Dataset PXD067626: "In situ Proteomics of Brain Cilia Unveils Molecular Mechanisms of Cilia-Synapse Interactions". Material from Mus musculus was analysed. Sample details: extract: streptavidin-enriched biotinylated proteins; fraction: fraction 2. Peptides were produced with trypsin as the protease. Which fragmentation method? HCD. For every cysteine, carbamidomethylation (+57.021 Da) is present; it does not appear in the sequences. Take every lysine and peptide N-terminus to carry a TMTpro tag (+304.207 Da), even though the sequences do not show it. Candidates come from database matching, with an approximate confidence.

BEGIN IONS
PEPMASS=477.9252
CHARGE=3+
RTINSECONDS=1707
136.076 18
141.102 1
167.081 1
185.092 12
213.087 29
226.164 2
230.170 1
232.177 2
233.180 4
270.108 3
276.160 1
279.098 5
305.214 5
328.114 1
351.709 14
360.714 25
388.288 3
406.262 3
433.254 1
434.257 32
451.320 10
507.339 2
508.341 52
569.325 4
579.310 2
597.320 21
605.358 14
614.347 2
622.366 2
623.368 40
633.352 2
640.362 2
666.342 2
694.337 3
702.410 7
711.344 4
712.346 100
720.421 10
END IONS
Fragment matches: [(136.076, "Imm-Y"), (185.092, "int(DP-CO)"), (213.087, "int(DP)"), (226.164, "y1^2+"), (270.108, "int(PDG)"), (279.098, "int(YD)"), (305.214, "whole tag"), (328.114, "int(DPD)"), (351.709, "y4-H2O^2+"), (360.714, "y4^2+"), (406.262, "a1"), (434.257, "b1"), (451.320, "y1"), (508.341, "y2"), (569.325, "a2"), (579.310, "b2-H2O"), (597.320, "b2"), (605.358, "y3-H2O"), (623.368, "y3"), (694.337, "b3-H2O"), (702.410, "y4-H2O"), (712.346, "b3"), (720.421, "y4")]
Assignment: EYDPDGK
Chance of being right: 0.99
Modifications: only the fixed ones | Chemical formula: C51[13C]14H100N10[15N]4O21 | Calculated mass: 1430.7539 Da | Error: -0.1 ppm | Bond coverage: 6 of 6 | Precursor neutral mass: 1430.754 Da